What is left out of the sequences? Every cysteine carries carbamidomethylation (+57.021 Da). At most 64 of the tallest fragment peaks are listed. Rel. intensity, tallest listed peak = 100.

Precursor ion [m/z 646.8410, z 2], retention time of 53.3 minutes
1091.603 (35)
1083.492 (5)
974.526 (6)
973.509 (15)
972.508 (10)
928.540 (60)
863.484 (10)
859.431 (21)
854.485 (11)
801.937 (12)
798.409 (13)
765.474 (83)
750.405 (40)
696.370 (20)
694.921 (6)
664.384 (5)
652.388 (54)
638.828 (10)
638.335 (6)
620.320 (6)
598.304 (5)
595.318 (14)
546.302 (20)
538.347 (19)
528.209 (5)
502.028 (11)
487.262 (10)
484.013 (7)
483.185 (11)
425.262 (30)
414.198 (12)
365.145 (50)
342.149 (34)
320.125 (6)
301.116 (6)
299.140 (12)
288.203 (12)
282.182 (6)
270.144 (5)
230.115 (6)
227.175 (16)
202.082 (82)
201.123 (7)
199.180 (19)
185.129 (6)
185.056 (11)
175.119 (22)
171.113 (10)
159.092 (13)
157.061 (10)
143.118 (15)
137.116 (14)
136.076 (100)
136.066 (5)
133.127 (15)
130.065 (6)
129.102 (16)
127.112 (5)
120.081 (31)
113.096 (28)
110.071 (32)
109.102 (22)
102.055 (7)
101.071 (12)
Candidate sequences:
#1 SNYYLNIHLR (99%)
Modifications: none; Monoisotopic mass: 1291.6673 Da; Intensity explained: 51%; Bond coverage: 8 of 9; Taxon: Homo sapiens; Order not shown by the fragments: S1-N2
Fragment assignments: immonium Y at 136.076, y6 at 765.474, b2 at 202.082, y7 at 928.540, y5 at 652.388, b3 at 365.145, y8 at 1091.603, immonium H at 110.071, y3 at 425.262, y1 at 175.119, y8^2+ at 546.302, y4 at 538.347, y2 at 288.203, b2-NH3 at 185.056, b4 at 528.209

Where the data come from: Sample organism: Homo sapiens. Sample conditions: strain: Jurkat; extract: K-GG peptide immunoprecipitation; method: SILAC triple labelling (light/medium/heavy), basic reversed-phase fractionation; fraction: basic reversed-phase fraction 5. The protein sample was treated with trypsin for digestion. Peptides were fragmented with HCD.